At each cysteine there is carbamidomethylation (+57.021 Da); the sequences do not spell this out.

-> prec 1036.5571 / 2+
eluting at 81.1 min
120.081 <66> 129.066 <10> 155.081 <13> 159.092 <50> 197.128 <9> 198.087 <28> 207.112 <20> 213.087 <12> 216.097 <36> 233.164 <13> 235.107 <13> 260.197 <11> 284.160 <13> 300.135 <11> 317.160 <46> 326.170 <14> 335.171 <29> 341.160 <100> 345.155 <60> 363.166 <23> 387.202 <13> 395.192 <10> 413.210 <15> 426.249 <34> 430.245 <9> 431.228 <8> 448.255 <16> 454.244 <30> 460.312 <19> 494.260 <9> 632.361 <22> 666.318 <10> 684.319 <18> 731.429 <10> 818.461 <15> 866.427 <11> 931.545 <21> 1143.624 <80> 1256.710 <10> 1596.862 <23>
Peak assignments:
260.197 → y2
460.312 → y4
632.361 → y6
731.429 → y7
818.461 → y8
931.545 → y9
1143.624 → y11
1256.710 → y12
1596.862 → y15
129.066 → b2
216.097 → b3
363.166 → b4
198.087 → b3-H2O
345.155 → b4-H2O
335.171 → a4
155.081 → int PG
207.112 → int SF-CO
213.087 → int PD
235.107 → int SF
326.170 → int IPD
341.160 → int PGW
454.244 → int IPGW
120.081 → F immonium
159.092 → W immonium
Likeliest peptide: GASFIPGWIPDLSVGDSILK
How sure: near certain, 99%
PTMs: none; Chemical formula: C97H150N22O28; Error: +0.3 ppm; Cleavages seen: 12 of 19; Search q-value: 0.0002; Source protein: Membrane protein insertase YidC (yidC, Q73JM1); Protein's organism: Treponema denticola; Observed mass: 2071.100 Da

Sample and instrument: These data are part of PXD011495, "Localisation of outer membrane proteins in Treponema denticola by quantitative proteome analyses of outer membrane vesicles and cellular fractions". The origin of the sample is Treponema denticola ATCC 35405. Sample conditions: strain: ATCC 35405. The protease used was trypsin. Instrument for these spectra: Q Exactive.